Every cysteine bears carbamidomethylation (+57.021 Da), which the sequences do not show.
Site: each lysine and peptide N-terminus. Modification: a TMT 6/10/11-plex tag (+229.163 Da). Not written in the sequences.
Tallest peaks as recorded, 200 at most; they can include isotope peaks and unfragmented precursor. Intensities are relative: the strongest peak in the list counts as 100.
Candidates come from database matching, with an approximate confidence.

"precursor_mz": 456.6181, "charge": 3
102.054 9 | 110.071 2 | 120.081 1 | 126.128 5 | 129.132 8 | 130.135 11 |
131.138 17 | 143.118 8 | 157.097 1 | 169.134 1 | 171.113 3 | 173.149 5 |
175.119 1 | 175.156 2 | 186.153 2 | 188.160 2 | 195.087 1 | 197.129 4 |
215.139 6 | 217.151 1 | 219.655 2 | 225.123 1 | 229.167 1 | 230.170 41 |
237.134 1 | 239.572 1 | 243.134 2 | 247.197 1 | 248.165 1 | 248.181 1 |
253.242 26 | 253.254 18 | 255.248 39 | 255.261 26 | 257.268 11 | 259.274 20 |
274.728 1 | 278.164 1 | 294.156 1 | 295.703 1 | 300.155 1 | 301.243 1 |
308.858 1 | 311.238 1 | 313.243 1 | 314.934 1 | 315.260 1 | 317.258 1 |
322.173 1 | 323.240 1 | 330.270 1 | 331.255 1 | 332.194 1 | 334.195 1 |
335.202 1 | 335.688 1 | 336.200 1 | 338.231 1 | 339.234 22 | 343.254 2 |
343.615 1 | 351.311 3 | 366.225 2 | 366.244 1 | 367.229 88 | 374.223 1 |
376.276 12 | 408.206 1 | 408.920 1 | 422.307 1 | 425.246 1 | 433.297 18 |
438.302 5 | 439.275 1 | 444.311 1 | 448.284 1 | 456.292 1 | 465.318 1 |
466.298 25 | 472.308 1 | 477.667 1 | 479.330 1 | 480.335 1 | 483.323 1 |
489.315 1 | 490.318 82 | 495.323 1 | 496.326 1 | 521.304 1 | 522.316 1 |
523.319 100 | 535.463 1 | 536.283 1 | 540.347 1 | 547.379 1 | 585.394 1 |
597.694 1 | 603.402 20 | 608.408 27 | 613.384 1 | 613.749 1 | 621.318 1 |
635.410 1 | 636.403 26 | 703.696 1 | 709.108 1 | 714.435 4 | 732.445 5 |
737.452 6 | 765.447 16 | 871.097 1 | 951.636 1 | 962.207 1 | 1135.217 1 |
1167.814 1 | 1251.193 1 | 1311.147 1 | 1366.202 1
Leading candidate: HVGLELGGK (99%)
Monoisotopic mass: 1366.8338 Da
Error: -1.0 ppm
Explained intensity: 75%
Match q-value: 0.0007
Measured neutral mass: 1366.832 Da
Fragment assignments: 523.32 -> b3 | 367.23 -> b1 | 490.32 -> y3 | 230.17 -> cleaved tag | 608.41 -> a4 | 636.40 -> b4 | 466.30 -> b2 | 339.23 -> a1 | 603.40 -> y4 | 433.30 -> y2 | 131.14 -> reporter ion | 765.45 -> b5 | 376.28 -> y1 | 130.14 -> reporter ion | 102.05 -> imm. E | 143.12 -> int(GL-CO) | 129.13 -> reporter ion | 737.45 -> a5 | 215.14 -> int(LE-CO) | 732.45 -> y5 | 126.13 -> reporter ion | 438.30 -> a2 | 714.44 -> y5-H2O | 171.11 -> int(GL) | 110.07 -> imm. H | 243.13 -> int(LE) | 225.12 -> int(LE-H2O) | 495.32 -> a3 | 217.15 -> y2²⁺ | 300.16 -> int(GLE) | 472.31 -> y3-H2O | 374.22 -> b5-H2O²⁺ | 157.10 -> int(VG) | 585.39 -> y4-H2O | 448.28 -> b2-H2O | 496.33 -> a3 iso1

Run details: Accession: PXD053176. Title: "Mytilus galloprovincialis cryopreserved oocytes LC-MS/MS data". The biological material was derived from Mytilus galloprovincialis. Proteins were subjected to digestion with trypsin. Instrument of acquisition: LTQ Orbitrap Elite.